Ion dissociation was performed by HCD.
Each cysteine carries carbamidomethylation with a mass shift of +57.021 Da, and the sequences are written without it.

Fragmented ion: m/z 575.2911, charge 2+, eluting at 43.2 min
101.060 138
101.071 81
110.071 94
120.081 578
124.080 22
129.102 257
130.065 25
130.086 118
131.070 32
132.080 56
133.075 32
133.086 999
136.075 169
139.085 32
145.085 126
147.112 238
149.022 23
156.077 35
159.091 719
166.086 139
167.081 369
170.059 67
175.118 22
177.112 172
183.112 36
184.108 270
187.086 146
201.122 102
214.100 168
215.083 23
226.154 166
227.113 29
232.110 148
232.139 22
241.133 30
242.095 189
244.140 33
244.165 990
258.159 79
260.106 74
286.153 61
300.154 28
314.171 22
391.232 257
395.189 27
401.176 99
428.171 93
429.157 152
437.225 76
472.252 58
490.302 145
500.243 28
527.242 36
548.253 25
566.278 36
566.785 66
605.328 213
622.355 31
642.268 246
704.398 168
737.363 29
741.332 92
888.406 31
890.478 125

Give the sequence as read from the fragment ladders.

Taking the precursor at m/z 575.2911 with its charge of 2+, we get a neutral mass of 1148.568 Da.

Starting from water plus a proton (19.018), the y series reads from the C-terminus:
y1 147.112: +128.094 = K
y2 244.165: +97.053 = P
y3 391.232: +147.067 = F
y4 490.302: +99.070 = V
y5 605.328: +115.026 = D
y6 704.398: +99.070 = V
y7 890.478: +186.080 = W
Subtracting the last y ion from MH+: 259.10 = a gap, perhaps C(+57.02) + V, or M + Q

Putting the steps together: {259.10}WVDVFPK. This is not a full sequence.

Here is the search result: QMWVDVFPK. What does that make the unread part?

The gap of 259.10 is QM, calculated 259.099.
Whole peptide: calculated 1148.569 Da, measured 1148.568.

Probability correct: 0.99
Fragment annotation: a1 = 101.071, immonium F = 120.081, y1-H2O = 129.102, y1-NH3 = 130.086, y1 = 147.112, immonium W = 159.091, y2-H2O = 226.154, a2 = 232.110, b2-H2O = 242.095, y2 = 244.165, WV-CO internal = 258.159, b2 = 260.106, WV internal = 286.153, VDV internal = 314.171, y3 = 391.232, b3-H2O = 428.171, b3-NH3 = 429.157, y7-NH3(2+) = 437.225, y4 = 490.302, b4-H2O = 527.242, y5 = 605.328, b5-H2O = 642.268, y6 = 704.398, b6-H2O = 741.332, b7-H2O = 888.406, y7 = 890.478